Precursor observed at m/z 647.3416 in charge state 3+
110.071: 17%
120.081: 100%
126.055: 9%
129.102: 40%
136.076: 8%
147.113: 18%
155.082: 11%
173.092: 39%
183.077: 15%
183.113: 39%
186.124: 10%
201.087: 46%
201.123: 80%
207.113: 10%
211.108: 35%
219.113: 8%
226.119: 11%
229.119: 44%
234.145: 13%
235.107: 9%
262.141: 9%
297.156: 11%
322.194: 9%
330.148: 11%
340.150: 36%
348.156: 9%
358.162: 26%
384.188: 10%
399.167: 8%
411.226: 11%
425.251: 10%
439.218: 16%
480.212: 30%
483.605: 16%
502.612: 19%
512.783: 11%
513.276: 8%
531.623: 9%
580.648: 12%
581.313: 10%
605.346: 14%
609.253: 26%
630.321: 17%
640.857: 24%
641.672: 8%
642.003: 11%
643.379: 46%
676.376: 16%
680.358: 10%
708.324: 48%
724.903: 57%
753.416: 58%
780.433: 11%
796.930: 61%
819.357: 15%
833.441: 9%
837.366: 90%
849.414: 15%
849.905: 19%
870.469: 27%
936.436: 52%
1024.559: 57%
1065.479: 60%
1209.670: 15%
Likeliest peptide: EAFSGPAAGKPFHPQALSK
Probability correct: 0.99
PTMs: none
Formula: C89H134N24O25
Mass error: +4.0 ppm
Bond coverage: 12 of 18
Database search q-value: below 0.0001
Residues whose order the peaks leave open: E1-A2, G9-K10, P11-F12, P14-L17
Identified fragments:
y1	147.113
y2	234.145
y6	643.379
y6²⁺	322.194
y7	780.433
y9	1024.559
y9²⁺	512.783
y11	1209.670
y11²⁺	605.346
y12²⁺	640.857
y13²⁺	676.376
y14²⁺	724.903
y15²⁺	753.416
y16²⁺	796.930
y16³⁺	531.623
y17²⁺	870.469
y17³⁺	580.648
b2	201.087
b3	348.156
y1-H2O	129.102
y4-NH3²⁺	201.123
b2-H2O	183.077
b3-H2O	330.148
a2	173.092
p-NH3³⁺	641.672
int GP	155.082
int GK	186.124
int FS-CO	207.113
int AF	219.113
int PQ	226.119
int FS	235.107
int PQA	297.156
int PAAGK	425.251
immonium H	110.071
immonium F	120.081
p-NH3³⁺ 13C	642.003
Another precursor seems to contribute: EVEVEVESMDK (2+, m/z 647.30): b2 229.119, y2 262.141, b3 358.162, y4 480.212, y5 609.253, y6 708.324, y7 837.366, y8 936.436, y9 1065.479

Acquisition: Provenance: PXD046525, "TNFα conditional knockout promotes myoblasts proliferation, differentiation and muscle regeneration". The material is from Mus musculus. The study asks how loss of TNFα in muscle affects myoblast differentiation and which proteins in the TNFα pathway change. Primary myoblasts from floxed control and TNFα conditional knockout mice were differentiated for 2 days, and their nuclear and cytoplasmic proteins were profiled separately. Conditions of this sample: material: primary myoblasts; genotype: floxed control (Tnf flox); time: 2 days differentiation; extract: cytoplasmic protein fraction. Peptides were produced with trypsin as the protease. MS2 spectra: HCD, acquired on Orbitrap Exploris 480.